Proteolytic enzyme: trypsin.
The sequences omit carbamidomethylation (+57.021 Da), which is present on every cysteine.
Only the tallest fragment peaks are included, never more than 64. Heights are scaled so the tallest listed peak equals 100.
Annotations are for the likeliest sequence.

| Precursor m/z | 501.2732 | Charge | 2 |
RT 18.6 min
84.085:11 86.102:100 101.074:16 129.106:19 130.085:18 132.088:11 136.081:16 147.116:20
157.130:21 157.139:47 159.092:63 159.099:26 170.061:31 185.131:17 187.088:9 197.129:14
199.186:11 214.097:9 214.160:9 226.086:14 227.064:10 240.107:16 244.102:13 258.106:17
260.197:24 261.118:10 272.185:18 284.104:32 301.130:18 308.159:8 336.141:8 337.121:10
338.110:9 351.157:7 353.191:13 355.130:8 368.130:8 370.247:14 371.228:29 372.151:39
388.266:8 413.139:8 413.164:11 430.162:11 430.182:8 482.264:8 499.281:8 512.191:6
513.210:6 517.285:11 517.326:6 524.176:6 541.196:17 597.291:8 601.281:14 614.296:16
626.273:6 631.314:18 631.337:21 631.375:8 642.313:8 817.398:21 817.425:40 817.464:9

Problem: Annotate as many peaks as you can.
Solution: imm. W (159.092), y6 (817.425), int(NEQ) (372.151), y3-NH3 (371.228), y2 (260.197), a2 (157.130), y5 (631.337), y1 (147.116), y1-H2O (129.106), y1-NH3 (130.085), b2 (185.131), imm. Q (101.074), b5 (614.296), y3-H2O (370.247), b3-H2O (353.191), y4 (517.285), b5-NH3 (597.291), y4-H2O (499.281), y3 (388.266)

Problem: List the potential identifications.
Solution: ALWNEQIK [99%]

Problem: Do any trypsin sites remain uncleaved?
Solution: No.

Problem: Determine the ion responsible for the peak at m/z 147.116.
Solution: The m/z 147.116 peak is y1, meaning the last residue (K), charge 1+.